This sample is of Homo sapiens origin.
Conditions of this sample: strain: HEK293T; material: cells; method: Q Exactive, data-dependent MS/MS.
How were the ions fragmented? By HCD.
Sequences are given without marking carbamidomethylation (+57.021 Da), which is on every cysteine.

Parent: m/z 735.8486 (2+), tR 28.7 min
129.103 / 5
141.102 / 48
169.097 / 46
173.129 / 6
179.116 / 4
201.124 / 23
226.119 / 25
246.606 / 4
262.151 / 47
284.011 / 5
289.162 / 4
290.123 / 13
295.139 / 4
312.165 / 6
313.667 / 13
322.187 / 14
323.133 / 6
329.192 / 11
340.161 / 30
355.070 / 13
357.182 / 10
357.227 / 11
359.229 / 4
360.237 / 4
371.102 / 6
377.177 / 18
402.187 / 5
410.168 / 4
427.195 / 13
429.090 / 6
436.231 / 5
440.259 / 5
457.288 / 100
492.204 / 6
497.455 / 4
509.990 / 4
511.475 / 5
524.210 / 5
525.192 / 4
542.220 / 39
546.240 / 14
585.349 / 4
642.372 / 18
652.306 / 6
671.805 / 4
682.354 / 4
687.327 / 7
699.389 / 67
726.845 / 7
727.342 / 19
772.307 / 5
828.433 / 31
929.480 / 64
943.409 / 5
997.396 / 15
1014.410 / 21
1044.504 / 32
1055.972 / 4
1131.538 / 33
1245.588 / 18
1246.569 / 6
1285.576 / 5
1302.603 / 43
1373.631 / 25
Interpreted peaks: 360.237 is y_3 +GRK, 457.288 is y_4 +P, 585.349 is y_5 +Q, 642.372 is y_6 +G, 699.389 is y_7 +G, 828.433 is y_8 +E, 929.480 is y_9 +T, 1044.504 is y_10 +D, 1131.538 is y_11 +S, 1245.588 is y_12 +N, 1302.603 is y_13 +G, 1373.631 is y_14 +A, 687.327 is y_14++, 169.097 is b_2 +PA, 226.119 is b_3 +G, 340.161 is b_4 +N, 427.195 is b_5 +S, 542.220 is b_6 +D, 772.307 is b_8 +TE, 1014.410 is b_11 +GGQ, 129.103 is y_1-H2O, 440.259 is y_4-NH3, 682.354 is y_7-NH3, 1285.576 is y_13-NH3, 323.133 is b_4-NH3, 410.168 is b_5-NH3, 524.210 is b_6-H2O, 525.192 is b_6-NH3, 997.396 is b_11-NH3, 141.102 is a_2, 312.165 is a_4, 726.845 is p-H2O++, 727.342 is p-NH3++
Best hit: PAGNSDTEGGQPGRK
Certainty: 99%
Molecular formula: C58H95N21O24; Bonds covered: 12 of 14; Organism: Homo sapiens; Precursor neutral mass: 1469.683 Da; Order not shown by the fragments: G13-K15